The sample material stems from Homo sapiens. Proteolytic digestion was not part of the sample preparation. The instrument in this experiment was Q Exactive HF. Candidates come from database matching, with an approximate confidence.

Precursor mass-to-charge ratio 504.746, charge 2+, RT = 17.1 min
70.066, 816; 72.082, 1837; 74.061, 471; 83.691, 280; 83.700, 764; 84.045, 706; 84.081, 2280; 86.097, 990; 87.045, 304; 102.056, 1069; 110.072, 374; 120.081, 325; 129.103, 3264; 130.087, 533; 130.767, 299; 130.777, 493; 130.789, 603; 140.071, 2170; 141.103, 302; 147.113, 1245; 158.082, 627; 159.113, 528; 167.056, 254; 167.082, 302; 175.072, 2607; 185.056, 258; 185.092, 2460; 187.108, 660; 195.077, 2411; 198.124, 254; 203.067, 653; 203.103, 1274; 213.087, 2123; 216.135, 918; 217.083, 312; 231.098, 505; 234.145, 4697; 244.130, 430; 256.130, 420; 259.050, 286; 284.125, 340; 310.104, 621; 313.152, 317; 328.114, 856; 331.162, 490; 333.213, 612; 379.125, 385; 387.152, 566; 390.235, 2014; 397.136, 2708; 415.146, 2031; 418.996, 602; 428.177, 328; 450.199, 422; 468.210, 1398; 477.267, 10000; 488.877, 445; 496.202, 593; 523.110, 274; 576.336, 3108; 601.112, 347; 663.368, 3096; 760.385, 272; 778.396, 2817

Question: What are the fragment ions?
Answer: y1 +K 147.113; y2 +S 234.145; y3 +V 333.213; y4 +G 390.235; y5 +S 477.267; y6 +V 576.336; y7 +S 663.368; y8 +D 778.396; b2 +ET 231.098; y1-18 129.103; y1-17 130.087; y2-18 216.135; y8-18 760.385; b2-18 213.087; b3-18 328.114; b4-18 415.146; a1 102.056; a2 203.103; int SV-28 159.113; int DS-28 175.072; int DS-18 185.056; int SV 187.108; int DS 203.067; int TD 217.083; int VSG 244.130; int SVSG 331.162; V immonium 72.082; T immonium 74.061; E-18 immonium 84.045; K-17 immonium 84.081

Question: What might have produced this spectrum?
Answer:
1. ETDSVSGVSK - 0.99

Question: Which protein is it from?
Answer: Polycomb protein SUZ12 (SUZ12, Q15022), residues 723 to 732.

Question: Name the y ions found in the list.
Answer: y1, y2, y3, y4, y5, y6, y7 and y8.